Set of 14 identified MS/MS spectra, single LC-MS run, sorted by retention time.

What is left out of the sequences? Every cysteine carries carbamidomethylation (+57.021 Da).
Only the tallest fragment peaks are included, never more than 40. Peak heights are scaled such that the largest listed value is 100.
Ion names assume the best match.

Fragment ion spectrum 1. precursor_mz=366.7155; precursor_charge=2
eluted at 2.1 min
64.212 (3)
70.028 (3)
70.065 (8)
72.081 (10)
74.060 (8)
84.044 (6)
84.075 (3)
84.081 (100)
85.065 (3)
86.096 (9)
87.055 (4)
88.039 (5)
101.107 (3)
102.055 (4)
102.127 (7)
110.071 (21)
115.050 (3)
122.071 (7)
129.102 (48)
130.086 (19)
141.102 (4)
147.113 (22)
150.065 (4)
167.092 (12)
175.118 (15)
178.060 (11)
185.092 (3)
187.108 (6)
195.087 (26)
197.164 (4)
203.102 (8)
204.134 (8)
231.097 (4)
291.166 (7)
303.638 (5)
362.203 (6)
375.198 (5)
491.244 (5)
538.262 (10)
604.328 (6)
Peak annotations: 84.044 -> immonium E-H2O | 84.081 -> immonium K-NH3 | 86.096 -> immonium L/I | 101.107 -> a1+ | 102.055 -> immonium E | 129.102 -> y1-H2O+ | 130.086 -> y1-NH3+ | 147.113 -> y1+ | 187.108 -> y2-NH3+ | 204.134 -> y2+ | 291.166 -> y3+ | 362.203 -> y4+ | 491.244 -> y5+ | 604.328 -> y6+
Likeliest peptide: KLEASGK
How sure: 99%
Precursor mass error: -1.8 ppm | Explained intensity: 56% | Cleavages seen: 6 of 6 | From protein: Splicing factor Cactin (CACTIN, Q8WUQ7) | Order taken from the database: none

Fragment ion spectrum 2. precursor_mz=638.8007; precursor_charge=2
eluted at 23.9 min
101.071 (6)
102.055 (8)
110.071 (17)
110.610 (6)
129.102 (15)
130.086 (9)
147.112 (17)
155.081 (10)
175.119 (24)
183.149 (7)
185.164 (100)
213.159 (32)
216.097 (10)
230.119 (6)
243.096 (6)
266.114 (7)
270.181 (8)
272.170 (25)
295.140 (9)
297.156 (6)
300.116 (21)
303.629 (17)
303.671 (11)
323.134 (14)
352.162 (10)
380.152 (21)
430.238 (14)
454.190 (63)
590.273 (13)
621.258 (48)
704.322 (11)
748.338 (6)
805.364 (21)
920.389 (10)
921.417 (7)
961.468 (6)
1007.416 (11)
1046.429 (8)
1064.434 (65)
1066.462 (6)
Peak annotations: 175.119 -> y1+ | 185.164 -> a2+ | 213.159 -> b2+ | 216.097 -> internal TN | 270.181 -> b3+ | 272.170 -> y2+ | 430.238 -> y4+ | 590.273 -> y5+ | 704.322 -> y6+ | 805.364 -> y7+ | 920.389 -> y8+ | 1007.416 -> y9+ | 1046.429 -> y10-H2O+ | 1064.434 -> y10+
Likeliest peptide: VLGSDTNCSAPR
How sure: 99%
Precursor mass error: -0.7 ppm | Explained intensity: 49% | Cleavages seen: 9 of 11 | From protein: Paraneoplastic antigen Ma3 (PNMA3, Q9UL41) | Order taken from the database: V1-L2, S9-A10

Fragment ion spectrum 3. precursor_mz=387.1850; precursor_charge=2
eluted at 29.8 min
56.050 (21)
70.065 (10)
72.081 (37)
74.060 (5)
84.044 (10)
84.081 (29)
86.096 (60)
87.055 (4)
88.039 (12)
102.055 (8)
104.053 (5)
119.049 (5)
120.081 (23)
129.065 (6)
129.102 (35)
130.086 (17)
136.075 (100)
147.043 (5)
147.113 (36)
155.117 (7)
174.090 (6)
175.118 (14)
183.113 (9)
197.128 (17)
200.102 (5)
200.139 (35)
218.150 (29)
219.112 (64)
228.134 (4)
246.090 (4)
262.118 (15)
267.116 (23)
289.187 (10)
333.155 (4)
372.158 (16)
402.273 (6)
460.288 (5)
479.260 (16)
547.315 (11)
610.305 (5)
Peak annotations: 84.081 -> immonium K-NH3 | 104.053 -> immonium M | 120.081 -> immonium F | 129.102 -> y1-H2O+ | 130.086 -> y1-NH3+ | 136.075 -> immonium Y | 147.113 -> y1+ | 200.139 -> y2-H2O+ | 218.150 -> y2+ | 246.090 -> internal MGG | 262.118 -> internal GGF | 267.116 -> a2+ | 333.155 -> internal GGFA | 479.260 -> y5+ | 610.305 -> y6+
Likeliest peptide: YMGGFAK
How sure: 98%
Precursor mass error: -3.0 ppm | Explained intensity: 51% | Cleavages seen: 4 of 6 | From protein: NADH dehydrogenase [ubiquinone] 1 beta subcomplex subunit 3 (NDUFB3, O43676) | Order taken from the database: G3-F5

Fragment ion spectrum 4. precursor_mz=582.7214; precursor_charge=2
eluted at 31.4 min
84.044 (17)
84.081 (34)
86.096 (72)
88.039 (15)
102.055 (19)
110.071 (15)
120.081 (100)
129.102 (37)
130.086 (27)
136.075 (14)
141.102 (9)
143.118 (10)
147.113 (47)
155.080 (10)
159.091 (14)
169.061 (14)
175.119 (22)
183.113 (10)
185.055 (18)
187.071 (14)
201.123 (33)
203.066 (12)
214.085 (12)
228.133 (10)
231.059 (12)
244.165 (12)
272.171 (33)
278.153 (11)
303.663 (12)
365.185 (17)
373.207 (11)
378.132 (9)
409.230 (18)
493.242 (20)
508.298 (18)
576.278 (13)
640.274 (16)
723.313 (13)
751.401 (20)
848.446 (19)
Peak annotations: 84.081 -> immonium K-NH3 | 88.039 -> a1+ | 120.081 -> immonium F | 129.102 -> y1-H2O+ | 130.086 -> y1-NH3+ | 147.113 -> y1+ | 203.066 -> a2+ | 231.059 -> b2+ | 278.153 -> y2+ | 365.185 -> y3+ | 378.132 -> b3+ | 493.242 -> y5+ | 576.278 -> y6-CH4SO+ | 640.274 -> y6+ | 723.313 -> y7-CH4SO+
Likeliest peptide: DDFM[Oxidation]M[Oxidation]GASMK
How sure: 99%
Precursor mass error: -1.3 ppm | Explained intensity: 46% | Cleavages seen: 7 of 9 | From protein: RRP15-like protein (RRP15, Q9Y3B9) | Order taken from the database: G6-A7
Likely also present: EGEPGWVHPR/2 at m/z 582.28, with 175.119 -> y1+ | 187.071 -> b2+ | 272.171 -> y2+ | 409.230 -> y3+ | 508.298 -> y4+ | 751.401 -> y6+ | 848.446 -> y7+

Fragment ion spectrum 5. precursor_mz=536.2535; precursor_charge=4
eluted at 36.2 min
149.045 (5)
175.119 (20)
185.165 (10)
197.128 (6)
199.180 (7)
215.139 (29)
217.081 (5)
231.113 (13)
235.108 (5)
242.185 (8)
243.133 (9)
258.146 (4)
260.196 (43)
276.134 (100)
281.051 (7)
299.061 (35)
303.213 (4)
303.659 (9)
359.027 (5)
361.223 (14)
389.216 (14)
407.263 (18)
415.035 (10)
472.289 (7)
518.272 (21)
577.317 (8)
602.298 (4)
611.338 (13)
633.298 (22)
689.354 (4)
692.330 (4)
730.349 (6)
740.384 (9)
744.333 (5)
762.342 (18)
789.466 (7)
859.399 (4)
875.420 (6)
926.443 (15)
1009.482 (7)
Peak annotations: 175.119 -> y1+ | 215.139 -> a2+ | 243.133 -> b2+ | 303.213 -> y2+ | 611.338 -> y5+ | 740.384 -> y6+ | 875.420 -> b7+ | 926.443 -> y8+ | 1009.482 -> y9-CH4SO+
Likeliest peptide: LEDFRVDPPM[Oxidation]GEEGNHKR
How sure: 90%
Precursor mass error: -5.2 ppm | Explained intensity: 21% | Cleavages seen: 7 of 17 | From protein: La-related protein 1 (LARP1, Q6PKG0) | Order taken from the database: L1-E2, D3-D7, P8-M10, G11-E12, G14-H16

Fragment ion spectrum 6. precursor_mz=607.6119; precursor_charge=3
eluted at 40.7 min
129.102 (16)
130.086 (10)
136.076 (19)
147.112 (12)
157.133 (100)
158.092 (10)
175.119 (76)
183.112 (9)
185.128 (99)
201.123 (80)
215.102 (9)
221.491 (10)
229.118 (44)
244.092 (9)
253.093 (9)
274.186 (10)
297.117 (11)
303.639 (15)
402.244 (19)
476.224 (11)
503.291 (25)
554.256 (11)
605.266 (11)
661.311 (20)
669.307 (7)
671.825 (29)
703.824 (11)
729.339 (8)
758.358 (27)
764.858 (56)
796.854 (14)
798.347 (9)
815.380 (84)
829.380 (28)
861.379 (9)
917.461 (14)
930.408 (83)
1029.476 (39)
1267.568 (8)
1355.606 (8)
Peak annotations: 158.092 -> y1-NH3+ | 175.119 -> y1+ | 201.123 -> a2+ | 229.118 -> b2+ | 476.224 -> y3+ | 605.266 -> y4+ | 671.825 -> y10-CH4SO++ | 703.824 -> y10++ | 764.858 -> y12-CH4SO++ | 796.854 -> y12++ | 829.380 -> y13-CH4SO++ | 861.379 -> y13++
Likeliest peptide: VEADM[Oxidation]IQQREEWDR
How sure: 90%
Precursor mass error: -1.1 ppm | Explained intensity: 35% | Cleavages seen: 6 of 13 | From protein: Small ribosomal subunit protein uS5m (MRPS5, P82675) | Order taken from the database: A3-D4, M5-E10, W12-D13

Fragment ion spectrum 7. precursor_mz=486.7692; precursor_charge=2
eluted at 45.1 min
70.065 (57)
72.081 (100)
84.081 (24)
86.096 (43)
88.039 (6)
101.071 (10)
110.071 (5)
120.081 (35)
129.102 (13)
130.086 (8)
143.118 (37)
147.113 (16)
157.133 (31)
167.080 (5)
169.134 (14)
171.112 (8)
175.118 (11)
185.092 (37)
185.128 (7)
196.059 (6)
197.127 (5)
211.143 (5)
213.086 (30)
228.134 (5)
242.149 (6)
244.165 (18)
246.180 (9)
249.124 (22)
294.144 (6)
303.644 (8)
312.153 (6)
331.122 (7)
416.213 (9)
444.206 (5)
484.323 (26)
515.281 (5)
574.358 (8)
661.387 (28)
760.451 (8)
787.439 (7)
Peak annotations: 70.065 -> immonium P | 72.081 -> immonium V | 84.081 -> immonium K-NH3 | 86.096 -> immonium L/I | 88.039 -> a1+ | 101.071 -> immonium Q | 129.102 -> y1-H2O+ | 130.086 -> y1-NH3+ | 147.113 -> y1+ | 169.134 -> internal PV-CO | 185.092 -> a2+ | 197.127 -> internal PV | 213.086 -> b2+ | 228.134 -> internal QV | 242.149 -> internal LQ | 244.165 -> y4++ | 246.180 -> y2+ | 294.144 -> b3-H2O+ | 312.153 -> b3+ | 416.213 -> internal SSLQ | 574.358 -> y5+ | 661.387 -> y6+ | 760.451 -> y7+
Likeliest peptide: DPVSSLQVK
How sure: 99%
Precursor mass error: -5.0 ppm | Explained intensity: 67% | Cleavages seen: 6 of 8 | From protein: NADH dehydrogenase [ubiquinone] 1 alpha subcomplex assembly factor 4 (NDUFAF4, Q9P032) | Order taken from the database: D1-P2, L6-Q7

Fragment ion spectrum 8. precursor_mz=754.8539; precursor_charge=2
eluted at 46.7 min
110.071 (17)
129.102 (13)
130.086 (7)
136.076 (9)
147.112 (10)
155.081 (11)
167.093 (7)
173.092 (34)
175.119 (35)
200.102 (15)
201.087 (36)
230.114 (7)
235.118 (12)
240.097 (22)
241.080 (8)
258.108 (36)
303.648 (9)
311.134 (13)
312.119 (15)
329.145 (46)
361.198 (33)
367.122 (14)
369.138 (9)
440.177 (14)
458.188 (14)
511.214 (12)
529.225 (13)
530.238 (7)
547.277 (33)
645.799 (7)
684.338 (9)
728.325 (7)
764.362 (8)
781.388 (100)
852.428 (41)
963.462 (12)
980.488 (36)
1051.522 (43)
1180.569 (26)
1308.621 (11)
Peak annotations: 110.071 -> immonium H | 173.092 -> a2+ | 175.119 -> y1+ | 200.102 -> internal AQ | 201.087 -> b2+ | 230.114 -> internal EQ-CO | 235.118 -> internal PH | 240.097 -> internal EQ-H2O | 258.108 -> internal EQ | 311.134 -> b3-H2O+ | 312.119 -> b3-NH3+ | 329.145 -> b3+ | 361.198 -> y2+ | 440.177 -> b4-H2O+ | 458.188 -> b4+ | 511.214 -> b5-H2O+ | 529.225 -> b5+ | 547.277 -> y3+ | 684.338 -> y4+ | 728.325 -> b7+ | 764.362 -> y5-NH3+ | 781.388 -> y5+ | 852.428 -> y6+ | 963.462 -> y7-NH3+ | 980.488 -> y7+ | 1051.522 -> y8+ | 1180.569 -> y9+ | 1308.621 -> y10+
Likeliest peptide: AEQEAQAPHWWR
How sure: 99%
Precursor mass error: -1.6 ppm | Explained intensity: 86% | Cleavages seen: 10 of 11 | From protein: Large ribosomal subunit protein mL38 (MRPL38, Q96DV4) | Order taken from the database: A1-E2

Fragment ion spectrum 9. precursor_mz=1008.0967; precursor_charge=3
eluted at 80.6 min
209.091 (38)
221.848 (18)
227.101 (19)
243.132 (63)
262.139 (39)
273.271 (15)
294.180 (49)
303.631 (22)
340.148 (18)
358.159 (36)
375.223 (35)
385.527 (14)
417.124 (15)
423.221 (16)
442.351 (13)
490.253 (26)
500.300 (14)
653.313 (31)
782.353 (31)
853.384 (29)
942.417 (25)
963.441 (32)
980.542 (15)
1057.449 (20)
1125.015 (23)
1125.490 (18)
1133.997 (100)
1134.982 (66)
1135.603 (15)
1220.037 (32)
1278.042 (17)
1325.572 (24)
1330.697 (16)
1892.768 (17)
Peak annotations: 209.091 -> b2-H2O+ | 227.101 -> b2+ | 243.132 -> internal LE | 262.139 -> y2+ | 340.148 -> internal LED-H2O | 358.159 -> internal LED | 375.223 -> y3+ | 417.124 -> internal EDGD | 490.253 -> y4+ | 653.313 -> y5+ | 782.353 -> y6+ | 853.384 -> y7+ | 963.441 -> y16++ | 1125.490 -> y19-NH3++ | 1133.997 -> y19++ | 1220.037 -> y21++ | 1325.572 -> y11+
Likeliest peptide: EPLEDGDPEDDRTLDDDELAEYDLDK
How sure: 90%
Precursor mass error: -1.7 ppm | Explained intensity: 61% | Cleavages seen: 11 of 25 | From protein: Periodic tryptophan protein 1 homolog (PWP1, Q13610) | Order taken from the database: E1-P2, L3-D5, G6-D7, P8-D10, D11-D15, D16-L19, D25-K26

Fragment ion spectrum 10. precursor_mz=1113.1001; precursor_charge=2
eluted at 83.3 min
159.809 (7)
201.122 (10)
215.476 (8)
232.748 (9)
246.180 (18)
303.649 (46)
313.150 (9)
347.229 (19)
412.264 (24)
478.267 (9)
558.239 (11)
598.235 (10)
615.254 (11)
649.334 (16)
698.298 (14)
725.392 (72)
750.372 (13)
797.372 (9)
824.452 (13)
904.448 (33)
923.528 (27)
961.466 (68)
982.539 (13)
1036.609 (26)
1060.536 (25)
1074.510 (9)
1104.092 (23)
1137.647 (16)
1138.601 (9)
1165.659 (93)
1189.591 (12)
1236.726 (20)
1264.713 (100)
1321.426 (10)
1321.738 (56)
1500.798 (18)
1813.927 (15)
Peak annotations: 201.122 -> internal TV | 246.180 -> y2+ | 313.150 -> internal GPGT | 347.229 -> y3+ | 412.264 -> b4+ | 478.267 -> y4+ | 649.334 -> y6+ | 725.392 -> b7+ | 750.372 -> y7+ | 824.452 -> b8+ | 904.448 -> y9+ | 923.528 -> b9+ | 961.466 -> y10+ | 1036.609 -> b10+ | 1060.536 -> y11+ | 1104.092 -> p-H2O++ | 1165.659 -> b11+ | 1189.591 -> y12+ | 1236.726 -> a12+ | 1264.713 -> b12+ | 1321.738 -> b13+ | 1500.798 -> y15+ | 1813.927 -> y18+
Likeliest peptide: AALRPTDVVLEVGPGTGNMTVK
How sure: 99%
Precursor mass error: -1.3 ppm | Explained intensity: 80% | Cleavages seen: 13 of 21 | From protein: Dimethyladenosine transferase (DIMT1, Q9UNQ2) | Order taken from the database: A1-R4, P5-D7, P14-G15, G17-N18, V21-K22

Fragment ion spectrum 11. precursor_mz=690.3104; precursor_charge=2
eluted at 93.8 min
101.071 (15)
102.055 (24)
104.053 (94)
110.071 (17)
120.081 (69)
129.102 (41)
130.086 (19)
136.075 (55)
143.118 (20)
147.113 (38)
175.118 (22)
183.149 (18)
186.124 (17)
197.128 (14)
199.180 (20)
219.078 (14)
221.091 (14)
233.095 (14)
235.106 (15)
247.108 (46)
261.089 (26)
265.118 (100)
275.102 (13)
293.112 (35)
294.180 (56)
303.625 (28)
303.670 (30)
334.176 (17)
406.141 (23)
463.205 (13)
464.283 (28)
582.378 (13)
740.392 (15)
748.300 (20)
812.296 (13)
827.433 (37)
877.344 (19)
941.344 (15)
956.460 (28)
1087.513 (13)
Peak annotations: 102.055 -> a1+ | 104.053 -> immonium M | 120.081 -> immonium F | 129.102 -> y1-H2O+ | 130.086 -> y1-NH3+ | 136.075 -> immonium Y | 147.113 -> y1+ | 233.095 -> internal ME-CO | 235.106 -> internal SF | 261.089 -> internal ME | 265.118 -> a2+ | 275.102 -> b2-H2O+ | 293.112 -> b2+ | 294.180 -> y2+ | 406.141 -> b3-H2O+ | 464.283 -> y4+ | 740.392 -> y6+ | 827.433 -> y7+ | 956.460 -> y8+ | 1087.513 -> y9+
Likeliest peptide: EYMESFEGIFK
How sure: 99%
Precursor mass error: -3.8 ppm | Explained intensity: 66% | Cleavages seen: 7 of 10 | From protein: Pre-mRNA-splicing factor CWC22 homolog (CWC22, Q9HCG8) | Order taken from the database: E1-Y2, F6-E7, G8-I9

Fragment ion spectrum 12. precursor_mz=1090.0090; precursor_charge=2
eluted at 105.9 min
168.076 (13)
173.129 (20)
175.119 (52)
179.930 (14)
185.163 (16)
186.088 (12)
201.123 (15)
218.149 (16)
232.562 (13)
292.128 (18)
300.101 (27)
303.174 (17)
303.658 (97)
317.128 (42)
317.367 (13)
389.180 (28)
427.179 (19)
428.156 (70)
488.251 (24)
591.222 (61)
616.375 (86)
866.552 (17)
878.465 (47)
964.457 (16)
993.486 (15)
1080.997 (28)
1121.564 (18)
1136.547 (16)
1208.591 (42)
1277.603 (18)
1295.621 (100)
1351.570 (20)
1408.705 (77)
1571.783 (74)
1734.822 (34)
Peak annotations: 168.076 -> b2-H2O+ | 173.129 -> internal LS-CO | 175.119 -> y1+ | 186.088 -> b2+ | 201.123 -> internal LS | 292.128 -> internal QY | 300.101 -> b3-NH3+ | 303.174 -> y2+ | 317.128 -> b3+ | 427.179 -> b4-H2O+ | 428.156 -> b4-NH3+ | 591.222 -> b5-NH3+ | 616.375 -> y5+ | 878.465 -> y7+ | 993.486 -> y8+ | 1080.997 -> p-H2O++ | 1121.564 -> y9+ | 1208.591 -> y10+ | 1277.603 -> y11-H2O+ | 1295.621 -> y11+ | 1408.705 -> y12+ | 1571.783 -> y13+ | 1734.822 -> y14+
Likeliest peptide: QGMQYYLSSQDFDSLLQR
How sure: 99%
Precursor mass error: -0.8 ppm | Explained intensity: 76% | Cleavages seen: 13 of 17 | From protein: Mitochondrial ubiquitin ligase activator of NFKB 1 (MUL1, Q969V5) | Order taken from the database: Q1-G2, F12-D13, S14-L16

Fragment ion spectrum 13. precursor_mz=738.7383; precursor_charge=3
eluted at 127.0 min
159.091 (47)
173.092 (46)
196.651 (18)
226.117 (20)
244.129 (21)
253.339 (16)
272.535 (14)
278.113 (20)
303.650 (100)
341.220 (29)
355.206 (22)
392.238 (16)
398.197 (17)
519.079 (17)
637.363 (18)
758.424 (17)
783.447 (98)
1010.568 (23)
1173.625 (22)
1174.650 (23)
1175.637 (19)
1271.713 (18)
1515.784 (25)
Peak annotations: 159.091 -> immonium W | 173.092 -> b2+ | 226.117 -> b3-H2O+ | 244.129 -> b3+ | 278.113 -> internal YGG | 355.206 -> y3+ | 398.197 -> b5-H2O+ | 758.424 -> y14++ | 783.447 -> y7+ | 1010.568 -> y10+ | 1173.625 -> y11+ | 1515.784 -> y14+
Likeliest peptide: TAATAGIIGWVYGGIPAFIHAK
How sure: 90%
Precursor mass error: -3.0 ppm | Explained intensity: 57% | Cleavages seen: 7 of 21 | From protein: Complex I assembly factor TIMMDC1, mitochondrial (TIMMDC1, Q9NPL8) | Order taken from the database: T1-A2, T4-I8, G9-V11, G13-I15, P16-I19, H20-K22

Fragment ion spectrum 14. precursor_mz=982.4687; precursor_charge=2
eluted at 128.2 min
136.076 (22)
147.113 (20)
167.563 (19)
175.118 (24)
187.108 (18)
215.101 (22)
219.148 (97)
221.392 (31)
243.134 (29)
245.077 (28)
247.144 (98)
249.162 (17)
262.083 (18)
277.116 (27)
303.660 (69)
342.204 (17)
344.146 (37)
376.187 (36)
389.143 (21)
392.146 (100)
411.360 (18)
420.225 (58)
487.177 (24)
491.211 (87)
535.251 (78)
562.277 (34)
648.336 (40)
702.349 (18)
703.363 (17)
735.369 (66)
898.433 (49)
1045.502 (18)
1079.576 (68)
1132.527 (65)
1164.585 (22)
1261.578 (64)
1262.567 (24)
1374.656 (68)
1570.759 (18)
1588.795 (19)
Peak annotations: 136.076 -> immonium Y | 147.113 -> y1+ | 187.108 -> internal DV-CO | 215.101 -> internal DV | 219.148 -> a2+ | 243.134 -> internal LE | 245.077 -> internal ED | 247.144 -> b2+ | 277.116 -> internal FE | 342.204 -> internal VLE | 344.146 -> internal EDV | 376.187 -> b3+ | 392.146 -> internal FED | 420.225 -> y3+ | 491.211 -> b4+ | 535.251 -> y4+ | 648.336 -> y5+ | 703.363 -> b6+ | 735.369 -> y6+ | 898.433 -> y7+ | 1045.502 -> y8+ | 1132.527 -> y9+ | 1261.578 -> y10+ | 1374.656 -> y11+ | 1570.759 -> y13-H2O+
Likeliest peptide: VFEDVLESFYSIDCIK
How sure: 99%
Precursor mass error: -2.9 ppm | Explained intensity: 74% | Cleavages seen: 13 of 15 | From protein: PAX3- and PAX7-binding protein 1 (PAXBP1, Q9Y5B6) | Order taken from the database: V1-F2, C14-I15

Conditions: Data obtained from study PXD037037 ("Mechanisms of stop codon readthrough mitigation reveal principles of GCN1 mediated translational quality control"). The study covers Caenorhabditis elegans and Homo sapiens. Protein digestion was performed with trypsin. MS instrument: Q Exactive HF | fragmentation: HCD.